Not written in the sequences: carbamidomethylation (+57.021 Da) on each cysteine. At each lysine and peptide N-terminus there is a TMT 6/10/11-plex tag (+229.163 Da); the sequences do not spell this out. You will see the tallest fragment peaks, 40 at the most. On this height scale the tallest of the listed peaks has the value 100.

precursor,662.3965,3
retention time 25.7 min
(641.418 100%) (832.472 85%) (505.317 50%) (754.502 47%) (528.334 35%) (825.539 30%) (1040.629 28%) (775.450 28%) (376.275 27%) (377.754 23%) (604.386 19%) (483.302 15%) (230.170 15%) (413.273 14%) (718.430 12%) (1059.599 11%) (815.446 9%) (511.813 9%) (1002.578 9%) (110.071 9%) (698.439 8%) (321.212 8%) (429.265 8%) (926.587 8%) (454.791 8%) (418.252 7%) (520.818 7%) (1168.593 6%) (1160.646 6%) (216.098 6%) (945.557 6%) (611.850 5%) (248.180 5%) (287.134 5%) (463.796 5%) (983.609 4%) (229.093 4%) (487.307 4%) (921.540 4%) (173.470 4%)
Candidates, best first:
1) GAAVLIATGGIGGNVEK, 99%
Mods: only the fixed ones | Elemental formula: C82[13C]8H155N21[15N]2O26 | Theoretical neutral mass: 1984.1723 Da | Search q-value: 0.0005 | Protein: FAD-dependent oxidoreductase 2 FAD-binding domain-containing protein (CTHT_0020680, G0S3E1) | Location: 221-237 | Observed mass: 1984.168 Da | Order not fixed by the main ion series: G1-A3
Marked peaks: b5 = 641.418, y6 = 832.472, y2 = 505.317, b6 = 754.502, b4 = 528.334, b7 = 825.539, b10 = 1040.629, y5 = 775.450, y1 = 376.275, y3 = 604.386, cleaved tag = 230.170, y4 = 718.430, y9 = 1059.599, y6-NH3 = 815.446, y8 = 1002.578, b3 = 429.265, b8 = 926.587, y10 = 1160.646, internal TGG = 216.098, y7 = 945.557, internal ATGG = 287.134, b9 = 983.609, internal GGN = 229.093, y2-H2O = 487.307

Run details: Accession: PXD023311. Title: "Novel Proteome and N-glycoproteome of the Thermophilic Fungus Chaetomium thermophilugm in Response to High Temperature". The sample analysed here came from Thermochaetoides thermophila. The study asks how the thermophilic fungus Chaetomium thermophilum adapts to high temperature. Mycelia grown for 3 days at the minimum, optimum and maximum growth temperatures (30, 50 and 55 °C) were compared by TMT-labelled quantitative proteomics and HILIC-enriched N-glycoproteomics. Sample conditions: strain: CGMCC 3.17990; material: mycelium; medium: CCM medium; time: 3 days growth; temperature: 30, 50 and 55 °C mixed in one TMT set; fraction: 16. Proteolysis was carried out with trypsin. These are HCD spectra acquired on Q Exactive Plus.